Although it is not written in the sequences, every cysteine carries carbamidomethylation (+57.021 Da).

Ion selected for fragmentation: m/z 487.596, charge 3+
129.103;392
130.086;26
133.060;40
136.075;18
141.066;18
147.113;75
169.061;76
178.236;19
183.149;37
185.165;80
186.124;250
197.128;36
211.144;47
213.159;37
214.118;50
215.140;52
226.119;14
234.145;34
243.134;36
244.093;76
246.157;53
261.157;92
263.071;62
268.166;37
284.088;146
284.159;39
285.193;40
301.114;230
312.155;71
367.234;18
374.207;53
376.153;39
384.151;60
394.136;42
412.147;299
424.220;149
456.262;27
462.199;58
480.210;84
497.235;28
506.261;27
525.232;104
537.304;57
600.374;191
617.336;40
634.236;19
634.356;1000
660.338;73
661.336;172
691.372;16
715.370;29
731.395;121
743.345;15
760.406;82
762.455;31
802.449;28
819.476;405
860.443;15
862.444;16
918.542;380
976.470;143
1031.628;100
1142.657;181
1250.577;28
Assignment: EGDQLVGKPLYNK (confidence 0.99)
Molecular formula: C65H105N17O21; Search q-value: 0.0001; Neutral mass: 1459.766 Da; Residues the ladder does not order: E1-Q4
Peaks accounted for:
  147.11 y1+
  261.16 y2+
  424.22 y3+
  537.30 y4+
  634.36 y5+
  762.46 y6+
  819.48 y7+
  918.54 y8+
  1031.63 y9+
  129.10 y1-H2O+
  130.09 y1-NH3+
  617.34 y5-NH3+
  802.45 y7-NH3+
  1142.66 y10-NH3+
  169.06 b2-H2O+
  284.09 b3-H2O+
  412.15 b4-H2O+
  525.23 b5-H2O+
  183.15 int PL-CO
  185.17 int LV-CO
  186.12 int GK
  211.14 int PL
  213.16 int LV
  244.09 int DQ
  285.19 int VGK
  301.11 int GDQ
  374.21 int PLY
  136.08 immonium Y

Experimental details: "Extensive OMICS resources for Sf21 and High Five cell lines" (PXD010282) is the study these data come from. Organisms in this study: Spodoptera frugiperda and Trichoplusia ni. Experimental condition: strain: High Five; material: cells; extract: tryptic peptides, high pH reversed-phase prefractionated; method: MaxQuant Andromeda peak list, HCD FTMS. The proteins were cleaved with trypsin. The peak lists were processed by MaxQuant, which moves fragments of known charge to their 1+ m/z.